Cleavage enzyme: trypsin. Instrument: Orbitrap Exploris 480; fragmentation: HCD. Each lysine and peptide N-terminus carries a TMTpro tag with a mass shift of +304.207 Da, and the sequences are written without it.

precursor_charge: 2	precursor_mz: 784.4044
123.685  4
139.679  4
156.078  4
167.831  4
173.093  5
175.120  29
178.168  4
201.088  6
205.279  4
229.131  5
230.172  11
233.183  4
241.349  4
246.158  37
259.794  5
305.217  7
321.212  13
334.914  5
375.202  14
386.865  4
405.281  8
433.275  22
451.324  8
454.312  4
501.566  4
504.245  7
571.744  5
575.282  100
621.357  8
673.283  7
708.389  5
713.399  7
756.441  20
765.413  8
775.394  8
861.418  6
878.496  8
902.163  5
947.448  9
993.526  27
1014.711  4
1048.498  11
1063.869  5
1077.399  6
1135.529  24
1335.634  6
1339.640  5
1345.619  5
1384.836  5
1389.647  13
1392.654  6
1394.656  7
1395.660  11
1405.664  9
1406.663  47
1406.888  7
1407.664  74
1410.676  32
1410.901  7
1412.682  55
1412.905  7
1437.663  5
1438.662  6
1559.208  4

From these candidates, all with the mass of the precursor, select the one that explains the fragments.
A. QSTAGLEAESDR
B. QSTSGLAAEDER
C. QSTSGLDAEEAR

(C)

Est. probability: 0.99
Labelled peaks: {"y1": 175.120, "y2": 246.158, "y3": 375.202, "y4": 504.245, "y5": 575.282, "y9": 947.448, "y10": 1048.498, "y11": 1135.529, "b1": 433.275, "b3": 621.357, "b4": 708.389, "b5": 765.413, "b6": 878.496, "b7": 993.526, "y2-NH3": 229.131, "y6-NH3": 673.283, "a1": 405.281, "precursor-H2O^2": 775.394, "int AE-CO": 173.093, "int AE": 201.088, "cleaved tag": 305.217}